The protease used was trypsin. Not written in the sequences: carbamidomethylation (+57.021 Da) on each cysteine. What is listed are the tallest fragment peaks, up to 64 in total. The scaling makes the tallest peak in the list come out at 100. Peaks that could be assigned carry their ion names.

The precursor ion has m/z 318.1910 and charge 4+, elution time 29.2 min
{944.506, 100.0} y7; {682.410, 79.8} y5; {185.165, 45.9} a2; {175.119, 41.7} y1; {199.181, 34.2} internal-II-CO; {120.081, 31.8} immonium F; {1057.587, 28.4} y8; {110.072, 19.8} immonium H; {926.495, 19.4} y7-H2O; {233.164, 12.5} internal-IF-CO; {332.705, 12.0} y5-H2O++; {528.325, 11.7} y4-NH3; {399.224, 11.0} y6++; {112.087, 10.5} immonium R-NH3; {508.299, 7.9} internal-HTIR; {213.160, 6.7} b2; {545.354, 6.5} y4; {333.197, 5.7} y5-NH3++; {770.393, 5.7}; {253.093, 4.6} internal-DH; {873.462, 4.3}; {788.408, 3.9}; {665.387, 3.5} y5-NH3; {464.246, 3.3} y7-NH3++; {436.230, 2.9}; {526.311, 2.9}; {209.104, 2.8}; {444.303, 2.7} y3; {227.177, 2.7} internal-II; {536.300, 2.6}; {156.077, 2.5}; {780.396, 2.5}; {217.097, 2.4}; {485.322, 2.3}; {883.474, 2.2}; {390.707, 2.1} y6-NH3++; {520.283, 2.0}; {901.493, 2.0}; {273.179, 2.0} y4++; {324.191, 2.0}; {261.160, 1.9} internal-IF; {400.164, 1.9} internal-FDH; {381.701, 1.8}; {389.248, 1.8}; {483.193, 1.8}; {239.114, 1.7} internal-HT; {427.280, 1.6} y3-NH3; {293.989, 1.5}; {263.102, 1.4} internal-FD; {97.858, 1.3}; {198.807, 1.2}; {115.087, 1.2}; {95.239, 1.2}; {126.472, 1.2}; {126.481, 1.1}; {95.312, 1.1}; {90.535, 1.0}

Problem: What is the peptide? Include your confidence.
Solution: VIIFDHTIRR (secure)

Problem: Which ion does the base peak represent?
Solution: The peak at m/z 944.506 is assigned to y7, which represents the last 7 residues (FDHTIRR), charge 1+.

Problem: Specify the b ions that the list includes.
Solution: b2.

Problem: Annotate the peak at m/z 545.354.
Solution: m/z 545.354 corresponds to y4, i.e. the last 4 residues (TIRR), charge 1+.

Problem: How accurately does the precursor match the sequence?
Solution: Error -0.4 ppm vs. calculated m/z 318.1911.